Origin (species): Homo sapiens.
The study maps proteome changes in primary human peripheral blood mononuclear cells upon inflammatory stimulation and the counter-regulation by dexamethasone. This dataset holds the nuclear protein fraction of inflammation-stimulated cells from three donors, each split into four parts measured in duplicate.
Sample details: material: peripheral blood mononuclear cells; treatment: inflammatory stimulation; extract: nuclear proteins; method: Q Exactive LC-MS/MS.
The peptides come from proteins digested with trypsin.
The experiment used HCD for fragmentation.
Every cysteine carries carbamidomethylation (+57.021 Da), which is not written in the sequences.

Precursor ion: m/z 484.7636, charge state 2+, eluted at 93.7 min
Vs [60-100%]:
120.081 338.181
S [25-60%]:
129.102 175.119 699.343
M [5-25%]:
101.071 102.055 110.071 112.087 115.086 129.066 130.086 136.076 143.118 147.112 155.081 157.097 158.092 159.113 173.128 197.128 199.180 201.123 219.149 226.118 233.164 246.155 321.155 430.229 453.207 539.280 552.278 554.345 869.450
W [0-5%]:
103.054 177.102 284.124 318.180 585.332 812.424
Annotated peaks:
  175.119 y1 +R
  338.181 y2 +Y
  453.207 y3 +D
  552.278 y4 +V
  699.343 y5 +F
  812.424 y6 +I
  869.450 y7 +G
  157.097 b2 +VG
  158.092 y1-NH3
  321.155 y2-NH3
  129.102 a2
  318.180 internal-GIF
  112.087 immonium R-NH3
  120.081 immonium F
  136.076 immonium Y
Proposed peptides:
1. VGIFVDYR 0.99
Elemental formula: C46H69N11O12 | Theoretical neutral mass: 967.5127 Da | Mass error: -0.1 ppm | Matched intensity: 66% | Protein's organism: Homo sapiens | Neutral mass: 967.513 Da